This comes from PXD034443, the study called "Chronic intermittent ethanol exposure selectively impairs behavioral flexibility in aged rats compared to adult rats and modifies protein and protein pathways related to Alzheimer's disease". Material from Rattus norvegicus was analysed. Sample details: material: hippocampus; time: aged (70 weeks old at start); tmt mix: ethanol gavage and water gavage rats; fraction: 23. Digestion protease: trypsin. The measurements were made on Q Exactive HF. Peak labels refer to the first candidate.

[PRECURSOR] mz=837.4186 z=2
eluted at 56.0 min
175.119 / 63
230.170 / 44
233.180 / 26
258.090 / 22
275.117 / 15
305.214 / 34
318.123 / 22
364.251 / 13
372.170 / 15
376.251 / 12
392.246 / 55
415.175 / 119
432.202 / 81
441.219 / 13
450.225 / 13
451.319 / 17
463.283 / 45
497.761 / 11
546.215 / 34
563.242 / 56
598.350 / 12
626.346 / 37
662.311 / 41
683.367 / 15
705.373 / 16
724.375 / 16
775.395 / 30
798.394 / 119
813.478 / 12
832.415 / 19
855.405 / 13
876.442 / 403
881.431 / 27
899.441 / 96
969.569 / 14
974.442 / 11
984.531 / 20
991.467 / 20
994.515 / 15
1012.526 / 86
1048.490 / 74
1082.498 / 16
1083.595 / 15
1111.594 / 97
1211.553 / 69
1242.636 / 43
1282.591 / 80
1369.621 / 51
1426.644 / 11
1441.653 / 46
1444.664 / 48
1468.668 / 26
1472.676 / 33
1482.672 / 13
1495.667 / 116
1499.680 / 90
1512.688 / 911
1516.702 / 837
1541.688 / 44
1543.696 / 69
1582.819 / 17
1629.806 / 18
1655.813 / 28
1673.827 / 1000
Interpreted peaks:
  175.119 y1
  305.214 intact tag
  318.123 y2-NH3
  364.251 a1
  392.246 b1
  415.175 y3-NH3
  432.202 y3
  463.283 b2
  546.215 y4-NH3
  563.242 y4
  598.350 a3
  626.346 b3
  662.311 y5
  683.367 b4
  775.395 y6
  798.394 b5
  876.442 y7
  881.431 b6-H2O
  899.441 b6
  974.442 y8-NH3
  984.531 a7
  991.467 y8
  994.515 b7-H2O
  1012.526 b7
  1048.490 y9
  1083.595 a8
  1111.594 b8
  1211.553 y10
  1242.636 b9
  1282.591 y11
  1673.827 precursor
Proposed peptide: (+304.21)-SAYGDTIVMPC(+57.02)R
Match confidence: near certain, 99%
Not ruled out: nothing close
Molecular formula: C65[13C]7H117N17[15N]2O22S2; Backbone bonds with an ion: 10 of 11; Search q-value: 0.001; Protein: CD166 antigen (Alcam, O35112); Location: 33-44; Species: Rattus norvegicus; Specificity: one end was not made by the enzyme; Order taken from the database: P10-C11